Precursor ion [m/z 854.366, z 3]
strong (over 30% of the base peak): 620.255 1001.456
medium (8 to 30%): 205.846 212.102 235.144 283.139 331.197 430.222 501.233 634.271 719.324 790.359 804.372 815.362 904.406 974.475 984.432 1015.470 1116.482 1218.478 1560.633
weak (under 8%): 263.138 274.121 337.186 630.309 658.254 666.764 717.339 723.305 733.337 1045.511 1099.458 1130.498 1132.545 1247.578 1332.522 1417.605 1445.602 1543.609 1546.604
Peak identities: 212.102 PN internal, 274.121 b2, 283.139 PNA internal, 430.222 b3, 501.233 y9++, 620.255 y5, 658.254 b10-NH3++, 666.764 b10++, 719.324 y6, 723.305 b11++, 790.359 y7, 815.362 b6, 904.406 y8, 984.432 y9-NH3, 1001.456 y9, 1099.458 y10-NH3, 1116.482 y10, 1218.478 b9, 1332.522 b10, 1417.605 a11, 1445.602 b11, 1543.609 b12-NH3, 1560.633 b12
Candidate peptides: {"LC[Carbamidomethyl]RPC[Carbamidomethyl]QC[Propionamide]NDNIDPNAVGNC[Carbamidomethyl]NR": 0.70}

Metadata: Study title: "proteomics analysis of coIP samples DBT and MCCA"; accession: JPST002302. Species of origin: Mus musculus. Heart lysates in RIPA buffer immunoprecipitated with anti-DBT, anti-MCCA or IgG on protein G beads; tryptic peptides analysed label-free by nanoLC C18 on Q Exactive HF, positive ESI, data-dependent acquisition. Recorded for this sample: genotype: wild type; treatment: anti-MCCA antibody pull-down. Peptides were generated by digestion with trypsin. Fragmentation was done with HCD.